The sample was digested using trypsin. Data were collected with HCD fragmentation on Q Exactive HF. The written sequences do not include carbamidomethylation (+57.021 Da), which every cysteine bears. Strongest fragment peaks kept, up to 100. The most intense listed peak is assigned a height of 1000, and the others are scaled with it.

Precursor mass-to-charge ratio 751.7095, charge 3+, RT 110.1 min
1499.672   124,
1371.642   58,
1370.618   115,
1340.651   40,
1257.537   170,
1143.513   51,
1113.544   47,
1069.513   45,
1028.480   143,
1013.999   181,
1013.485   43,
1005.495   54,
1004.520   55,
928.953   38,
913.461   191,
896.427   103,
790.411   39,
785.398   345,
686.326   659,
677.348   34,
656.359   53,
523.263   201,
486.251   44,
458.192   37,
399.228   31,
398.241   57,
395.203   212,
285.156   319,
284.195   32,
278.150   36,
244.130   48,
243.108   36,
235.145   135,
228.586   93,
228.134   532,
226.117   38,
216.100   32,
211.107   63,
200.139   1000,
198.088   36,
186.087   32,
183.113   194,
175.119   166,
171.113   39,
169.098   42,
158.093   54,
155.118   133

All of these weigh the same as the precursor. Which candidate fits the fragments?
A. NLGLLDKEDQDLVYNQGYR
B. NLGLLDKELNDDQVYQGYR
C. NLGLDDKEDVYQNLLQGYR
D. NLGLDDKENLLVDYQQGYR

Candidate B.

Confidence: 99%
Fragment matches:
158.093 → y1-NH3
171.113 → int. LG
175.119 → y1
186.087 → int. QG
200.139 → a2
211.107 → b2-NH3
228.134 → b2
244.130 → int. DK
284.195 → int. LGL
285.156 → b3
395.203 → y3
398.241 → b4
458.192 → int. LNDD
523.263 → y4
686.326 → y5
785.398 → y6
896.427 → y7-NH3
913.461 → y7
1013.485 → y17++
1028.480 → y8
1143.513 → y9
1257.537 → y10
1340.651 → b12
1370.618 → y11
1499.672 → y12